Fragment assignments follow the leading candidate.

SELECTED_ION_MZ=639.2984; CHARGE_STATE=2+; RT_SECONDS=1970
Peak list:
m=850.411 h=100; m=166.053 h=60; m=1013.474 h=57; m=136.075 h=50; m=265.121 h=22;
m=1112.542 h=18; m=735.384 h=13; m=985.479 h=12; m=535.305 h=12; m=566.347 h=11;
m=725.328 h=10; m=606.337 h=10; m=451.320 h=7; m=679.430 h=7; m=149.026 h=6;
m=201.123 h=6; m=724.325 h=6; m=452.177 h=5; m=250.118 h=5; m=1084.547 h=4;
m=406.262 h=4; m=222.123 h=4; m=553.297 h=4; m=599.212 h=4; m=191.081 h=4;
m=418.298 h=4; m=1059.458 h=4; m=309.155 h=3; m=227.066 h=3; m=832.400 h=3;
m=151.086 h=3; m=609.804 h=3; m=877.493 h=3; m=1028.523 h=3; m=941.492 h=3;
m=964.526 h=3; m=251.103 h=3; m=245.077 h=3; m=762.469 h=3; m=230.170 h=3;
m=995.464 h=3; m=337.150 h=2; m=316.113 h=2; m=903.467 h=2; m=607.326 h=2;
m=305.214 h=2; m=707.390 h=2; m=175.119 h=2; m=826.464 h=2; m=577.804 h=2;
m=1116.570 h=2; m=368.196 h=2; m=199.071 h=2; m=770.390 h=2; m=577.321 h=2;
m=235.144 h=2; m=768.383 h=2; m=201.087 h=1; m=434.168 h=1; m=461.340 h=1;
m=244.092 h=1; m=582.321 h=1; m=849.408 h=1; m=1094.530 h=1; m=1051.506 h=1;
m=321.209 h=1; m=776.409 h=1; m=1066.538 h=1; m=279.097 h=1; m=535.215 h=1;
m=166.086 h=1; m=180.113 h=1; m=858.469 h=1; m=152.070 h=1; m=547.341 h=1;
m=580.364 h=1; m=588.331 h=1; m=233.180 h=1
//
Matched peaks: 136.075 imm(Y), 166.053 y1, 201.087 internal-EA, 201.123 y2-64, 227.066 internal-ED-18, 245.077 internal-ED, 251.103 internal-DY-28, 265.121 y2, 279.097 internal-DY, 305.214 cleaved tag, 316.113 internal-AED, 406.262 b1, 535.305 b2, 588.331 b3-18, 606.337 b3, 707.390 a4, 735.384 b4, 832.400 b5-18, 850.411 b5, 985.479 a6, 995.464 b6-18, 1013.474 b6, 1084.547 a7, 1094.530 b7-18, 1112.542 b7
Rank 1: [TMTpro]-TEAEDYVM[Oxidation]
P(correct): 99%
Lower-ranked matches: none close
Elemental formula: C48[13C]7H85N9[15N]2O21S | Mass error: +0.4 ppm | Backbone bonds with an ion: 7 of 7 | Source protein: Microtubule-associated protein 1B (Map1b, P14873) | Organism: Mus musculus | Neutral mass: 1276.582 Da | Stretches of unproven order: none

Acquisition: The sample material stems from Mus musculus. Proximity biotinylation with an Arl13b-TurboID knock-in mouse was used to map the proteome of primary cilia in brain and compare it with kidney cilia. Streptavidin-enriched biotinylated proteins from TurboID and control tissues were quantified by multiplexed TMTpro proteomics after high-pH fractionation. The sample: extract: streptavidin-enriched biotinylated proteins; fraction: fraction 1. The peptides result from digestion with trypsin. Fragmentation technique: HCD.